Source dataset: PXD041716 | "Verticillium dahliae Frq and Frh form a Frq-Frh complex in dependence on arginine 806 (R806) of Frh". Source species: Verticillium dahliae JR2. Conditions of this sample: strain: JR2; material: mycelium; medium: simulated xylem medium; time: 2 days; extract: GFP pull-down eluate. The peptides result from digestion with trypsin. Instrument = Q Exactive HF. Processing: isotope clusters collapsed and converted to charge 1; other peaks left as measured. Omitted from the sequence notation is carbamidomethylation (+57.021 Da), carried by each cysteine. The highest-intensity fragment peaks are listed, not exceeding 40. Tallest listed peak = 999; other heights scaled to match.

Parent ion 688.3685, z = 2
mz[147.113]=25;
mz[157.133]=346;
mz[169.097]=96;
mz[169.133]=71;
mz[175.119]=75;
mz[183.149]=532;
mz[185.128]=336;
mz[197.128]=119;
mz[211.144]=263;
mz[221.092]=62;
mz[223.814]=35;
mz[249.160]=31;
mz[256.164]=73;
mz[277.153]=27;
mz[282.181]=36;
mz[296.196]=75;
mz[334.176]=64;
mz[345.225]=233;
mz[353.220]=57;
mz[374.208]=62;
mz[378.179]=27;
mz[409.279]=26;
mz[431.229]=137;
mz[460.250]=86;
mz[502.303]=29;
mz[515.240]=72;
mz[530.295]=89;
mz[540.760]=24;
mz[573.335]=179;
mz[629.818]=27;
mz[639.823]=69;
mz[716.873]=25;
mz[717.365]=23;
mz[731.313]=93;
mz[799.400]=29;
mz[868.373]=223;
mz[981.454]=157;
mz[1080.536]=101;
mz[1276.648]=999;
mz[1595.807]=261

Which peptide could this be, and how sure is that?
VPVVLHTDHCAK - high

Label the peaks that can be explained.
147.113: y1; 378.179: y3; 515.240: y4; 731.313: y6; 868.373: y7; 981.454: y8; 1080.536: y9; 540.760: y9 2+; 1276.648: y11; 197.128: b2; 296.196: b3; 629.818: y11-H2O 2+; 169.133: a2; 409.279: internal PVVL

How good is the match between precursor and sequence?
Calc. m/z 688.3612, error +10.6 ppm.

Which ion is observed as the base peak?
The identity of the m/z 1276.648 peak is y11: the last 11 residues (PVVLHTDHCAK), charge 1+.